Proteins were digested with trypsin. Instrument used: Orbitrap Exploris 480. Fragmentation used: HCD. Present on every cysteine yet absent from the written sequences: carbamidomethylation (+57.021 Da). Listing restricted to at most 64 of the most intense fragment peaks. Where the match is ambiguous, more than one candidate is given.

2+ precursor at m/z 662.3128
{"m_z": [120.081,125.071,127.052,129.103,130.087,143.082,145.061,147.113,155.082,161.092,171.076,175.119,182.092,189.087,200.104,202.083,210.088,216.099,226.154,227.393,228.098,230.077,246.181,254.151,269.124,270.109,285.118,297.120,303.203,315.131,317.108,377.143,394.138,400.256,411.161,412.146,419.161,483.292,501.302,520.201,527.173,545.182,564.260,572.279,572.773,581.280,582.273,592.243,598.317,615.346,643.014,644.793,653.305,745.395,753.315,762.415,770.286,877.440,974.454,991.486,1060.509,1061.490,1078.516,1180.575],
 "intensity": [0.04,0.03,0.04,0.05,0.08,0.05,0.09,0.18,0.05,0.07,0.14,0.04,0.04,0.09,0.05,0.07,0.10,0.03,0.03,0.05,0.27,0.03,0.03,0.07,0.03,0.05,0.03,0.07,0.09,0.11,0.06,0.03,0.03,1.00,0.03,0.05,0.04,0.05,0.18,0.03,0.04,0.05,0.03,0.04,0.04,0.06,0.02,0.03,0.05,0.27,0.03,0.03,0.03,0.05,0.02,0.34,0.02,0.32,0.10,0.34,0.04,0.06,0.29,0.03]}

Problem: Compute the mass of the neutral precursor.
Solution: 1322.611 Da, where the mass equals 2 times (m/z − 1.00728).

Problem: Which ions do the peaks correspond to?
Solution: {"147.113": "y1 +K", "246.181": "y2 +V", "303.203": "y3 +G", "400.256": "y4 +P", "501.302": "y5 +T", "615.346": "y6 +N", "762.415": "y7 +F", "877.440": "y8 +D", "991.486": "y9 +N", "1078.516": "y10 +S", "145.061": "b2 +GS", "129.103": "y1-H2O", "130.087": "y1-NH3", "483.292": "y5-H2O", "598.317": "y6-NH3", "745.395": "y7-NH3", "974.454": "y9-NH3", "1060.509": "y10-H2O", "1061.490": "y10-NH3", "581.280": "y11-H2O^2+", "127.052": "b2-H2O", "228.098": "b3-H2O", "315.131": "b4-H2O", "545.182": "b6-NH3", "653.305": "precursor-H2O^2+", "155.082": "int PG", "161.092": "int ST-CO", "171.076": "int ST-H2O", "189.087": "int ST", "202.083": "int SN", "216.099": "int NT", "230.077": "int ND", "254.151": "int PGV", "317.108": "int SND", "377.143": "int NDF", "120.081": "imm. F"}

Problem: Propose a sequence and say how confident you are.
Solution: GSTSNDFNTPGVK
Match confidence: very high, 99%

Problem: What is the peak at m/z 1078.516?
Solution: The peak at m/z 1078.516 is y10: the last 10 residues (SNDFNTPGVK), charge 1+.